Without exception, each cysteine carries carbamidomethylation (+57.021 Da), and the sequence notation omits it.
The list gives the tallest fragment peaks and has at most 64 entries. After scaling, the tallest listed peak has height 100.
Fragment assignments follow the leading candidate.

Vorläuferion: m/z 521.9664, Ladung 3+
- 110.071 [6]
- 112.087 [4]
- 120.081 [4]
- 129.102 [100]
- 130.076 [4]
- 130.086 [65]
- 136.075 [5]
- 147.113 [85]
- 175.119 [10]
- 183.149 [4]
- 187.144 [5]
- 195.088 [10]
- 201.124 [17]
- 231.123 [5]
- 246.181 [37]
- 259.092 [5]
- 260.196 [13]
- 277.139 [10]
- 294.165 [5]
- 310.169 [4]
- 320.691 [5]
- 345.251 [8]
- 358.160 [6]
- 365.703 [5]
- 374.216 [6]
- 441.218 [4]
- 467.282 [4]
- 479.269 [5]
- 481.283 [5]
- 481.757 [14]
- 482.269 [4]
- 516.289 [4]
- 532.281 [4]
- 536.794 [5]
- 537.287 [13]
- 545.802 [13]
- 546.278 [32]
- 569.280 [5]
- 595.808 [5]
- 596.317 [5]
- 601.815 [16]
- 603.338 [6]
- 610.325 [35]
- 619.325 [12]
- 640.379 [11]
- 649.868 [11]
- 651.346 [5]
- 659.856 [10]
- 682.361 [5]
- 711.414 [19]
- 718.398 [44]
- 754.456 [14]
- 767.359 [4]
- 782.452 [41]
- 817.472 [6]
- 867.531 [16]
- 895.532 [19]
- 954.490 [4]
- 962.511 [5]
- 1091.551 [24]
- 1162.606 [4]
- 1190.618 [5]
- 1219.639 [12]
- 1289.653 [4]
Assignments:
- H immonium, 110.07
- R-17 immonium, 112.09
- y(1)-18, 129.10
- y(1)-17, 130.09
- y(1), 147.11
- y(2), 246.18
- EE internal, 259.09
- HR internal, 294.17
- y(3), 345.25
- EEV internal, 358.16
- b(6)-17^2+, 365.70
- b(6)^2+, 374.22
- y(12)^3+, 479.27
- b(8)^2+, 481.28
- RPID internal, 482.27
- precursor-17^3+, 516.29
- b(9)-18^2+, 536.79
- b(9)-17^2+, 537.29
- b(9)^2+, 545.80
- b(10)-17^2+, 601.82
- y(5), 603.34
- b(10)^2+, 610.33
- y(11)^2+, 649.87
- b(11)-17^2+, 651.35
- b(11)^2+, 659.86
- y(12)^2+, 718.40
- y(7), 817.47
- b(10), 1219.64
Peptide call: KHRPIDTLEEVVK (prob. 99%)
Modified residues: none | Chemical formula: C69H118N20O21 | Error: -0.4 ppm | Matched intensity: 59% | Bond coverage: 8 of 12 | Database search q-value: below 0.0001 | From protein: Malic enzyme NAD-binding domain-containing protein (DPMN_050874, A0A9D4CIQ5) | Taxon: Dreissena polymorpha

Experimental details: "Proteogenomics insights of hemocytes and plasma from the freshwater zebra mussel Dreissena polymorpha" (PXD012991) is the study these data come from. The sample was prepared from Dreissena polymorpha. Protease used: trypsin. Acquisition instrument: Q Exactive.